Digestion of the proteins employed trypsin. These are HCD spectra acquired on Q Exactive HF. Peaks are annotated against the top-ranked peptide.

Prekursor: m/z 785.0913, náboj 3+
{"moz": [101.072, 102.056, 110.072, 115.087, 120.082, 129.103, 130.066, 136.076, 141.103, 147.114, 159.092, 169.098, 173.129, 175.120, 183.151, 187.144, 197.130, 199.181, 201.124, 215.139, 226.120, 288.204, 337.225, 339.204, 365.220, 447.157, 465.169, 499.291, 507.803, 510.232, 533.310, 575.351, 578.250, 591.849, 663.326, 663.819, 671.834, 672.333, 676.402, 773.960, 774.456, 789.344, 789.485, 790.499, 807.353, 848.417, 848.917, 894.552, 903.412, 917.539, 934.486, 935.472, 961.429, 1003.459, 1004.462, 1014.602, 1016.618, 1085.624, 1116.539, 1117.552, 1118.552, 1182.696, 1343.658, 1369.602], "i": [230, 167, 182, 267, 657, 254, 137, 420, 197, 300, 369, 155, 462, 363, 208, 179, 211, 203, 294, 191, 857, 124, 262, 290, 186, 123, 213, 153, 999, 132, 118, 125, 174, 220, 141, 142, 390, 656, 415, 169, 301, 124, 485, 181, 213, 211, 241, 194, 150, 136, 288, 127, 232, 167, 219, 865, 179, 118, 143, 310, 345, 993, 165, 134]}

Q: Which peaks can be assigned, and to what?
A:
175.120,y1 +R
288.204,y2 +L
575.351,y5 +STV
676.402,y6 +T
789.485,y7 +L
917.539,y8 +Q
1014.602,y9 +P
507.803,y9(2+)
1085.624,y10 +A
1182.696,y11 +P
591.849,y11(2+)
773.960,y15(2+)
465.169,b4
578.250,b5 +I
807.353,b7 +QT
961.429,b9 +PG
499.291,y9-NH3(2+)
447.157,b4-H2O
789.344,b7-H2O
339.204,int. PQL
365.220,int. PGPL
533.310,int. PGPLPA
101.072,imm(Q)
774.456,y15(2+) isotope

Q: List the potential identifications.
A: TDTM[Oxidation]IQTPGPLPAPQLTSTVLR
Certainty: secure, 99%

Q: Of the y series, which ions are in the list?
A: y1, y2, y5, y6, y7, y8, y9, y10, y11 and y15.

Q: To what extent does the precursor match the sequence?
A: Taking 785.0859 as the calculated m/z, the error equals +6.9 ppm.

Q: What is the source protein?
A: Cohesin subunit SA-1 (STAG1, Q8WVM7), residues 1102 to 1123.

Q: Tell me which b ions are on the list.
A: b4, b5, b7 and b9.